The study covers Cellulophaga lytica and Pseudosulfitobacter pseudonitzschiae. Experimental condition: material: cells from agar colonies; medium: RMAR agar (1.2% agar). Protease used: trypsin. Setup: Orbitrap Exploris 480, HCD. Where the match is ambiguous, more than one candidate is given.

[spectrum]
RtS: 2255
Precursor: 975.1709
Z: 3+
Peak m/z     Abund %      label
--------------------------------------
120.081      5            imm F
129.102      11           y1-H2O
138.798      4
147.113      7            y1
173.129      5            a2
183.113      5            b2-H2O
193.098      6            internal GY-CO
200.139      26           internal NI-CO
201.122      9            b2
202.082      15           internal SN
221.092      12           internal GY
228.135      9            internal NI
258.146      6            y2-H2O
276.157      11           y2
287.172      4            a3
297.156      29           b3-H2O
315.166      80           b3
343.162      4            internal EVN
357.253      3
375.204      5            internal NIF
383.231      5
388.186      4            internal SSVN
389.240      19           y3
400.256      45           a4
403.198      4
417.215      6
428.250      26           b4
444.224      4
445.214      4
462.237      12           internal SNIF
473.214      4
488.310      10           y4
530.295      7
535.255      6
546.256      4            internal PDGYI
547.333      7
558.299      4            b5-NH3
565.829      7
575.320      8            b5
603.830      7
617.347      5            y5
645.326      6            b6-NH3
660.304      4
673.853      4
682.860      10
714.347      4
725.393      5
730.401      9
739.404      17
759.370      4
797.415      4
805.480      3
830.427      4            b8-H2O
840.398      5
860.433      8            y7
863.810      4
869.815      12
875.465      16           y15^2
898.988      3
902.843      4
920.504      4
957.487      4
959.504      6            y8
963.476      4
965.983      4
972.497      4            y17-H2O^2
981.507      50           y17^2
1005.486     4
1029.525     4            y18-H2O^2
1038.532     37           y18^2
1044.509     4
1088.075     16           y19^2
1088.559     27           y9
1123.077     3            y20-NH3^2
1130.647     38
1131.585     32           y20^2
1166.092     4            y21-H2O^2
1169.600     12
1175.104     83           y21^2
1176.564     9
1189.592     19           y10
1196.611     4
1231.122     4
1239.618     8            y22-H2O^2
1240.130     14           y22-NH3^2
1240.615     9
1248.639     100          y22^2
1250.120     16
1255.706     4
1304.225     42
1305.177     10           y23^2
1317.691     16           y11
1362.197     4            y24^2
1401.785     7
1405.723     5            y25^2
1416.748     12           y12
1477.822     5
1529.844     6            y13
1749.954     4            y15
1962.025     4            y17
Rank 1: ISNIFSSVNPDGYIVKTEVNEEVIEK
Match probability: 99%
Also possible: none
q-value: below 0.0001
Neutral mass: 2922.491 Da